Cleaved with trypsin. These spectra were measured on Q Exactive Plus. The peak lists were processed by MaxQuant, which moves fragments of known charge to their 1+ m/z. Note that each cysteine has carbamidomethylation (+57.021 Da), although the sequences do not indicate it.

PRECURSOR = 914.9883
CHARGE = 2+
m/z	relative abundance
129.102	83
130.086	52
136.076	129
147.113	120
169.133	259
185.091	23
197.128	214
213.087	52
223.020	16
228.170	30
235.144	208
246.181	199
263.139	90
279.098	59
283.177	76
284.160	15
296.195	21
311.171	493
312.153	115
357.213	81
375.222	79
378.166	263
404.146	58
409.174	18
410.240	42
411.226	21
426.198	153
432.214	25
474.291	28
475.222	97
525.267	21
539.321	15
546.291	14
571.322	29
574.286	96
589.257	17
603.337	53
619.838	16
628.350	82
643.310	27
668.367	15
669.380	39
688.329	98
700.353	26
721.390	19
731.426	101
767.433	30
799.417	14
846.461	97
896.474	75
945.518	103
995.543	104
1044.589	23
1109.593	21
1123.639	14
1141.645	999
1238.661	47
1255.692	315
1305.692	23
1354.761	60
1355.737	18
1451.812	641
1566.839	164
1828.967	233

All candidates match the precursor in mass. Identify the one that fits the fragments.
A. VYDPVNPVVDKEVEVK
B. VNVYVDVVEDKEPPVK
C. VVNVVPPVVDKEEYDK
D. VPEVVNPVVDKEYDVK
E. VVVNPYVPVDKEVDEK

Candidate A.

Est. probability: 0.99
Fragment matches: {"y10": 1141.645, "y13": 1451.812, "internal PVN": 311.171, "y11": 1255.692, "b3": 378.166, "internal PV-CO": 169.133, "precursor": 1828.967, "internal PV": 197.128, "a2": 235.144, "y2": 246.181, "y14": 1566.839, "internal DPVN": 426.198, "imm. Y": 136.076, "y1": 147.113, "internal DPV": 312.153, "y8": 945.518, "y6": 731.426, "b6": 688.329, "b4": 475.222, "y7": 846.461, "b5": 574.286, "b2": 263.139, "y1-H2O": 129.102, "y11++": 628.350, "y3-H2O": 357.213, "y3": 375.222, "y12": 1354.761, "internal YD": 279.098, "y5": 603.337, "internal DP": 213.087, "y1-NH3": 130.086, "y11-NH3": 1238.661, "internal VNPV": 410.240, "y12-NH3++": 669.380, "y2-H2O": 228.170, "y10++": 571.322, "y4": 474.291, "internal DP-CO": 185.091, "y9": 1044.589, "internal PVV": 296.195, "internal PVVD": 411.226, "y11-NH3++": 619.838, "internal PVVDK": 539.321, "a5": 546.291, "y10-H2O": 1123.639}